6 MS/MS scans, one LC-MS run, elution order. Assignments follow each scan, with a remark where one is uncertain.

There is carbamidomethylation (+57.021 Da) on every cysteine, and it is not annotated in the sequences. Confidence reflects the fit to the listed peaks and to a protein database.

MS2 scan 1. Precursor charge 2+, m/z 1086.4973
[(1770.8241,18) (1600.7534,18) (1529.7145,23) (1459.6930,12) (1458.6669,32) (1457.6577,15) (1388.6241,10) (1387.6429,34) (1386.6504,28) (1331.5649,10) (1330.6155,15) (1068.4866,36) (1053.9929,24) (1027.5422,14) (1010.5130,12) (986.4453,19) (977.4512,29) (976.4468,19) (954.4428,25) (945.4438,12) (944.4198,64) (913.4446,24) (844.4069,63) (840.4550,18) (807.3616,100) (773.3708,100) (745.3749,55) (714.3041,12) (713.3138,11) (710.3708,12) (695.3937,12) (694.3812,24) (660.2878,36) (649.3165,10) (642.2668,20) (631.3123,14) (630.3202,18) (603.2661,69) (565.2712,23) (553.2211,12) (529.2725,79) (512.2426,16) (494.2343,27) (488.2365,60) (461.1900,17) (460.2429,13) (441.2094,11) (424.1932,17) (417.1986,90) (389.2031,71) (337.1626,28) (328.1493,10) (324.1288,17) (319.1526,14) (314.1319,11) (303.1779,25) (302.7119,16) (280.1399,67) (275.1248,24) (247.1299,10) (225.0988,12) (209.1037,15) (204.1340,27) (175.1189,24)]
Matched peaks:
- 175.1189: y1
- 303.1779: y2
- 319.1526: b3-H2O
- 328.1493: internal TPE
- 337.1626: b3
- 424.1932: b4
- 512.2426: y4-NH3
- 529.2725: y4
- 553.2211: b5-H2O
- 630.3202: y5
- 642.2668: b6
- 713.3138: b7
- 840.4550: y7
- 954.4428: y19-CH4SO^2
- 986.4453: y19^2
- 1053.9929: parent-CH4SO^2
- 1330.6155: y12
- 1387.6429: y13
- 1458.6669: y14
- 1529.7145: y15
- 1600.7534: y16
Sequence: AQHSM[+15.9949]AAAGGGSQ[+0.9840]CPLTPEQR with an M+1 precursor [toss-up]; else AQHSM[+15.9949]AAAGGGSQCPLTPEQR with an M+2 precursor [toss-up]

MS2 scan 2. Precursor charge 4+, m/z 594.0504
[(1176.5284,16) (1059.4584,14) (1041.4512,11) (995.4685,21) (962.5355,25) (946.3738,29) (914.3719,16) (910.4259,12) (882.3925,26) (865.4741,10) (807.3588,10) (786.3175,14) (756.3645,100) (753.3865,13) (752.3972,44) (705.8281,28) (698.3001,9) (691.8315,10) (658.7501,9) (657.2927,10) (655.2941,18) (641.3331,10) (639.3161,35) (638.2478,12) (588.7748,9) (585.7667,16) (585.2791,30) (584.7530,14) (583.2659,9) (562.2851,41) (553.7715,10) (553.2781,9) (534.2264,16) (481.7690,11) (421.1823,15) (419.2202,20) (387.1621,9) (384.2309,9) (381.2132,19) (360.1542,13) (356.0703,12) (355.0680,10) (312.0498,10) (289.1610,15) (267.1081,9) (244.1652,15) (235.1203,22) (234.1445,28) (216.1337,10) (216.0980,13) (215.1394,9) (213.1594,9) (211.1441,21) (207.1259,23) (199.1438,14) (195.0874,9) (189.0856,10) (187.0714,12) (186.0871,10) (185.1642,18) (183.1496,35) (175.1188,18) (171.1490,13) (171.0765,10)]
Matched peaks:
- 216.1337: y2-H2O
- 234.1445: y2
- 384.2309: b3
- 421.1823: internal PGHE
- 481.7690: y9^2
- 588.7748: b10^2
- 639.3161: y6
- 641.3331: b5
- 655.2941: internal PGHEPH
- 705.8281: b12^2
- 752.3972: y7
- 756.3645: b6
- 865.4741: y8
- 910.4259: b8
- 962.5355: y9
- 1176.5284: b10
Sequence: VQRQEDPGHEPHPLIGAYNSK with an M+1 precursor [near certain]
Molecular formula: C103H158N32O33 | Monoisotopic mass: 2371.1669 Da | Backbone bonds with an ion: 10 of 20

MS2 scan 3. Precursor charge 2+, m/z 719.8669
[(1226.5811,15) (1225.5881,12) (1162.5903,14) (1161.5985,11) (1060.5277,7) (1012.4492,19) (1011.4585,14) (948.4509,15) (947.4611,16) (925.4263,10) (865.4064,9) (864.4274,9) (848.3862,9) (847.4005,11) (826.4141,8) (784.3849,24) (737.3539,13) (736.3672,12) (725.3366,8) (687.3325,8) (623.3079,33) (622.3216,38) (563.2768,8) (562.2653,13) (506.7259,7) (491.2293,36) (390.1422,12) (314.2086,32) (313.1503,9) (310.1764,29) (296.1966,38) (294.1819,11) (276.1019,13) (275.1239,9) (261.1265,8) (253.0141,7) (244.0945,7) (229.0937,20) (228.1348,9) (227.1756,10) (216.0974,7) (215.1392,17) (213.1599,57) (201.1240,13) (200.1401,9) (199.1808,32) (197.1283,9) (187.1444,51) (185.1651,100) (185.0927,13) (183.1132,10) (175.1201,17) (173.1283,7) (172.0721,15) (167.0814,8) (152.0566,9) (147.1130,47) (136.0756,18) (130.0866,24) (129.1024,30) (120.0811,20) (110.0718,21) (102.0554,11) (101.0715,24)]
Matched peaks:
- 101.0715: immonium Q
- 129.1024: y1-H2O
- 130.0866: y1-NH3
- 136.0756: immonium Y
- 147.1130: y1
- 167.0814: internal PS-H2O
- 173.1283: internal VT-CO
- 183.1132: internal VT-H2O
- 185.0927: internal PS
- 185.1651: a2
- 187.1444: internal TI-CO
- 197.1283: internal TI-H2O
- 201.1240: internal VT
- 213.1599: b2
- 215.1392: internal TI
- 216.0974: internal SQ
- 244.0945: internal QN[+0.9840]
- 261.1265: internal IM[+15.9949]
- 276.1019: internal M[+15.9949]Q
- 296.1966: b3-H2O
- 310.1764: y2
- 313.1503: internal PSQ
- 314.2086: b3
- 506.7259: y8^2
- 563.2768: y9^2
- 622.3216: y5
- 737.3539: y6
- 847.4005: y7-H2O
- 848.3862: y7-NH3
- 865.4064: y7
- 948.4509: y8-CH4SO
- 1012.4492: y8
- 1226.5811: y10
Sequence: IVTIM[+15.9949]QN[+0.9840]PSQYK [likely]; else IVTIM[+15.9949]Q[+0.9840]NPSQYK [long shot]; else IVTIM[+15.9949]QNPSQ[+0.9840]YK [long shot]

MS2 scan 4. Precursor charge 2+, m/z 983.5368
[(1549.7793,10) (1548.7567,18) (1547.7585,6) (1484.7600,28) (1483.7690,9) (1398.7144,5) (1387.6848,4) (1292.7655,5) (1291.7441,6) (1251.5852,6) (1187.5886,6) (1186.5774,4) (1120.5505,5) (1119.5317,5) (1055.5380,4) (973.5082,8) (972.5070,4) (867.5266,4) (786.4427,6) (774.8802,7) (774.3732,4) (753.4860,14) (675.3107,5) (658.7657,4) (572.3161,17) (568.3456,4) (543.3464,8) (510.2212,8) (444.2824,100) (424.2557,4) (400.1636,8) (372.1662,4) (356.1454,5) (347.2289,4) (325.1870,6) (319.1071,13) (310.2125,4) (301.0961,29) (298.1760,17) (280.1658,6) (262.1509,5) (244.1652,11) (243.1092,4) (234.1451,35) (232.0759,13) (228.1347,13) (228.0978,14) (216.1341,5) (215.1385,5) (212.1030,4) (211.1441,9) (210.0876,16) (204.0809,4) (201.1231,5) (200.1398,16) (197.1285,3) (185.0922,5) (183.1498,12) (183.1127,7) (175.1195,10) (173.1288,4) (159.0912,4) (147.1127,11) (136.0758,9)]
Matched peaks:
- 147.1127: y1
- 200.1398: a2
- 216.1341: y2-H2O
- 228.1347: b2
- 234.1451: y2
- 243.1092: internal GGQ
- 280.1658: internal PIS-H2O
- 298.1760: internal PIS
- 310.2125: internal PLV
- 325.1870: internal LNP
- 347.2289: y3
- 424.2557: internal NPLV
- 444.2824: y4
- 543.3464: y5
- 753.4860: y7
- 867.5266: y8
- 1292.7655: y12-H2O
Sequence: NLGGQGETTQLNPLVPISK [very likely]
Molecular formula: C85H144N24O29 | Monoisotopic mass: 1965.0531 Da | Precursor error: +3.0 ppm | Backbone bonds with an ion: 8 of 18 | Termini: one end was not made by the enzyme

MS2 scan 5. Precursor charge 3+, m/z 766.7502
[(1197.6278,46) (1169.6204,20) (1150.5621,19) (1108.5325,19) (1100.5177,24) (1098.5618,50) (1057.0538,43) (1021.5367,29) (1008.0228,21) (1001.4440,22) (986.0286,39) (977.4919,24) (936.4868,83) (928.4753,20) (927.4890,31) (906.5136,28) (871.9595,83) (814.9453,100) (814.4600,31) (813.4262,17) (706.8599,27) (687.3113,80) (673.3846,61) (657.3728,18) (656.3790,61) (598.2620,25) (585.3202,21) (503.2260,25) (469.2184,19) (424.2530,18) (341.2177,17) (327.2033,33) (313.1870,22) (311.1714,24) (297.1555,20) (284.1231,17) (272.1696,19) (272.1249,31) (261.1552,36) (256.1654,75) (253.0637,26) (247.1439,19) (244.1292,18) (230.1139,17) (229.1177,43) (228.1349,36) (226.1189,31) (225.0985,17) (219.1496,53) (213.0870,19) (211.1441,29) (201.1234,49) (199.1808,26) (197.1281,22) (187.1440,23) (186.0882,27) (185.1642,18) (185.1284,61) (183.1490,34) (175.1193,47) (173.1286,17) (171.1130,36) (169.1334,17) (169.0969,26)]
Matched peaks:
- 171.1130: b2
- 244.1292: y2-NH3
- 261.1552: y2
- 341.2177: b4
- 424.2530: b5-H2O
- 656.3790: y7
- 871.9595: y16^2
- 906.5136: y9
- 927.4890: b9
- 928.4753: y17^2
Sequence: LGLGTLEDQDIHVHLPAGAVNK with an M+1 precursor [very likely]
Molecular formula: C101H165N29O32 | Monoisotopic mass: 2296.2175 Da | Backbone bonds with an ion: 8 of 21

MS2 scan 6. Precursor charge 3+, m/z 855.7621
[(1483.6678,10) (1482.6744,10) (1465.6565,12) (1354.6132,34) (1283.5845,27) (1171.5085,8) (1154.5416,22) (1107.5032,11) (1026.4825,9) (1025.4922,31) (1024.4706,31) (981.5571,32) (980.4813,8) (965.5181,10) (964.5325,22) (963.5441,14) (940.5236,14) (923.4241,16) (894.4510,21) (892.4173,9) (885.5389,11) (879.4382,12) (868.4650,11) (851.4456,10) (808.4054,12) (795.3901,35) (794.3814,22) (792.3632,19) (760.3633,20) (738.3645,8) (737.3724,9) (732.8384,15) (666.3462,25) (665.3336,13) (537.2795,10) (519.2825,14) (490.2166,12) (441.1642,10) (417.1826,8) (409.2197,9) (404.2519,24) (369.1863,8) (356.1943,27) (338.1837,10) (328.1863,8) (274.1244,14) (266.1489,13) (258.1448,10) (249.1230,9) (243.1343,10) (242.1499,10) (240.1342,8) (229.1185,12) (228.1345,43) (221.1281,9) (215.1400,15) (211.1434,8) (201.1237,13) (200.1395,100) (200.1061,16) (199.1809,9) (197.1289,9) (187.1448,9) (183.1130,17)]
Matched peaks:
- 266.1489: internal PPA
- 338.1837: y2
- 369.1863: b7-H2O^2
- 409.2197: y3
- 537.2795: y4
- 665.3336: y5
- 737.3724: b7-H2O
- 738.3645: b7-NH3
- 760.3633: y13-CH4SO^2
- 792.3632: y13^2
- 794.3814: y6
- 795.3901: y6 iso1
- 851.4456: b8-NH3
- 868.4650: b8
- 923.4241: y7
- 963.5441: b9-H2O
- 964.5325: b9-NH3
- 981.5571: b9
- 1024.4706: y8
- 1107.5032: y9-CH4SO
- 1171.5085: y9
Sequence: QYLGVHGLLPPAFM[+15.9949]TEEQQAYR with an M+1 precursor [very likely]
Molecular formula: C116H174N30O34S | Monoisotopic mass: 2563.2529 Da | Backbone bonds with an ion: 10 of 21

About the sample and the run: Organisms in this study: Caenorhabditis elegans and Homo sapiens. Digestion was done with trypsin. The peptide ions were fragmented by HCD; the mass spectrometer was Q Exactive HF.